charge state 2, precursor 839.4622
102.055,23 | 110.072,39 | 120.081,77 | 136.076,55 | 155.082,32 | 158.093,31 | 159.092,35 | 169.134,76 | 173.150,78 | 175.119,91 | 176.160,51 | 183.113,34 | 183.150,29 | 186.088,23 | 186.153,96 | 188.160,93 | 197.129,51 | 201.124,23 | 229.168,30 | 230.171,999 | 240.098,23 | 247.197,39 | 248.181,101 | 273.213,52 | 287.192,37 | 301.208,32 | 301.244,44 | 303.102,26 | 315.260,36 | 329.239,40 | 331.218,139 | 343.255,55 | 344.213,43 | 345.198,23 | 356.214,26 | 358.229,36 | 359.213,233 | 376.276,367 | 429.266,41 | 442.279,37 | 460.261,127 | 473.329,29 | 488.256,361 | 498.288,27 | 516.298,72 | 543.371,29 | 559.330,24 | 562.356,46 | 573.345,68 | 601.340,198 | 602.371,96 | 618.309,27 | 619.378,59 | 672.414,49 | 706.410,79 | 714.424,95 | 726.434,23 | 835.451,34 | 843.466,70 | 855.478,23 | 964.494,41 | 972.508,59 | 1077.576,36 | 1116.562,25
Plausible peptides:
1. [+229.1629]-EELLEESGWK[+229.1629] (high, 99%)
Molecular formula: C70[13C]8H122N14[15N]2O24; Calculated mass: 1676.9027 Da; Mass error: +4.3 ppm; Cleavages seen: 9 of 9; Order not fixed by the main ion series: none
Fragment assignments: 102.055 Imm-E; 159.092 Imm-W; 230.171 cleaved tag; 331.218 a1; 359.213 b1; 376.276 y1; 460.261 a2; 488.256 b2; 562.356 y2; 573.345 a3; 601.340 b3; 619.378 y3; 706.410 y4; 714.424 b4; 835.451 y5; 843.466 b5; 964.494 y6; 972.508 b6; 1077.576 y7; 1116.562 b8

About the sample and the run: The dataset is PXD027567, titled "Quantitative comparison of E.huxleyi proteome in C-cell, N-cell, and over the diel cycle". Sample from Emiliania huxleyi. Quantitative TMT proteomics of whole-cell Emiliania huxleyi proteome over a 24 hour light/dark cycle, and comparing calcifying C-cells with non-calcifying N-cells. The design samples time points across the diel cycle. Digestion of the proteins employed trypsin. Fragment spectra were generated by HCD and measured on Q Exactive HF.